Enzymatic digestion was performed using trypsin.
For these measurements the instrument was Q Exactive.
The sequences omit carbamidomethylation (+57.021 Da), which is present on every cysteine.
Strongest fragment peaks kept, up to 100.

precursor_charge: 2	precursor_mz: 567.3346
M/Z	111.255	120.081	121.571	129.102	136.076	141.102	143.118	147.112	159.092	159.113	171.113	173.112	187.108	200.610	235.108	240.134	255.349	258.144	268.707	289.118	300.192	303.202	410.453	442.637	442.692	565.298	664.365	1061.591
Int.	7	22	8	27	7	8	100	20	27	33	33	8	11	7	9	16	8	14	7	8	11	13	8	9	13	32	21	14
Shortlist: {"GISVLVFDGVK": "99%"}
PTMs: none
Elemental formula: C53H88N12O15
Calculated mass: 1132.6492 Da
Share of listed intensity explained: 71%
Cleavages seen: 6 of 10
Protein: Alcohol dehydrogenase iron-type/glycerol dehydrogenase GldA domain-containing protein (HMPREF9195_00944, A0AA87NMD1)
Location: 58-68
Observed mass: 1132.655 Da
Stretches of unproven order: G1-I2, V4-L5, F7-D8, G9-V10
Marked peaks: 147.112 (y1 +K), 303.202 (y3 +GV), 565.298 (y5 +FD), 664.365 (y6 +V), 171.113 (b2 +GI), 258.144 (b3 +S), 129.102 (y1-H2O), 240.134 (b3-H2O), 143.118 (a2), 159.113 (int SV-CO), 187.108 (int SV), 300.192 (int ISV), 120.081 (F immonium)